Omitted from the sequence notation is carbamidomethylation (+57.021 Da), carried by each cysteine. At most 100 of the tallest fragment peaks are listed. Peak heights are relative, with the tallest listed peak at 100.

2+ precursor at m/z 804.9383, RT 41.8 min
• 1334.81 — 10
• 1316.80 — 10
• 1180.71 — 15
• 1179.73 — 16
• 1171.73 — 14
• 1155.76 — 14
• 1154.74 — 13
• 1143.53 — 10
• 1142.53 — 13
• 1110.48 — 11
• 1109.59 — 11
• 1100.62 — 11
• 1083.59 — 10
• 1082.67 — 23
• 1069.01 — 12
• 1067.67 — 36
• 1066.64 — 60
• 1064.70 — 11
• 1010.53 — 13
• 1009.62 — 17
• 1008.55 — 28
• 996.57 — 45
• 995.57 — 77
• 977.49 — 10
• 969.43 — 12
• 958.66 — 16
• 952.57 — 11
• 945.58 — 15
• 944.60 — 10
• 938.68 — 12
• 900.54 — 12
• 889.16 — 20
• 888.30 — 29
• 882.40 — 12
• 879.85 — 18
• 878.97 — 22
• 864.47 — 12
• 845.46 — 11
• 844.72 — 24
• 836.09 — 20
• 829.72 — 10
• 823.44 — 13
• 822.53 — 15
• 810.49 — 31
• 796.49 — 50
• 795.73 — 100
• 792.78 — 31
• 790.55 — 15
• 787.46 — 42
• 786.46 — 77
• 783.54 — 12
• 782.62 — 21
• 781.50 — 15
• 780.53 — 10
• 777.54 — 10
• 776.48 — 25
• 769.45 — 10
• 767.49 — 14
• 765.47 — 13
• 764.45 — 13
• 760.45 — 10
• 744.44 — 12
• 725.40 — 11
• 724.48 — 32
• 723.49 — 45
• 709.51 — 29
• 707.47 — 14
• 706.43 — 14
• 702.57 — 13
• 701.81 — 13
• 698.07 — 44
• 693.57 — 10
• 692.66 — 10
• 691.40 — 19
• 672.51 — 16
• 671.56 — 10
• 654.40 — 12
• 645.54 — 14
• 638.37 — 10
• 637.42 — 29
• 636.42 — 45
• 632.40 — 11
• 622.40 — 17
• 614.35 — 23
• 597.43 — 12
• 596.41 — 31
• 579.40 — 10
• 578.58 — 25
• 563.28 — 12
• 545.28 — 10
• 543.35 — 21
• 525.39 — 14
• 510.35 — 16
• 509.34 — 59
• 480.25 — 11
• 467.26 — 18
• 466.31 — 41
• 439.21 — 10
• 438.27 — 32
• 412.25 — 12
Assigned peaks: [(795.73, "p-H2O^2"), (995.57, "y9"), (1066.64, "y10"), (509.34, "y4"), (996.57, "y9 M+1"), (698.07, "y13^2"), (1067.67, "y10 M+1"), (438.27, "y3"), (810.49, "y7"), (596.41, "b6-H2O"), (709.51, "y6"), (614.35, "b6"), (1082.67, "b11-H2O"), (543.35, "b5"), (691.40, "y6-H2O"), (622.40, "y5"), (510.35, "y4 M+1"), (1179.73, "y11"), (1180.71, "y11 M+1"), (781.50, "b8-H2O"), (525.39, "b5-H2O"), (1171.73, "b12"), (654.40, "b7-NH3 or y12^2"), (900.54, "b9"), (412.25, "b4-H2O"), (938.68, "y8"), (1100.62, "b11"), (1334.81, "b13"), (439.21, "y3 M+1")]
ID: TISQLAGQTSIAYQK (very high, 99%)
Modified residues: none
Calculated monoisotopic mass: 1607.8519 Da
Precursor error: +6.3 ppm
Residues whose order the peaks leave open: T1-I2, S3-Q4, Q14-K15

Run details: Sample: Cutibacterium granulosum DSM 20700. enzyme=trypsin. The instrument was Orbitrap Fusion Lumos, and the fragmentation method was CID. Fragments were measured at unit resolution, so match them within 0.5 m/z.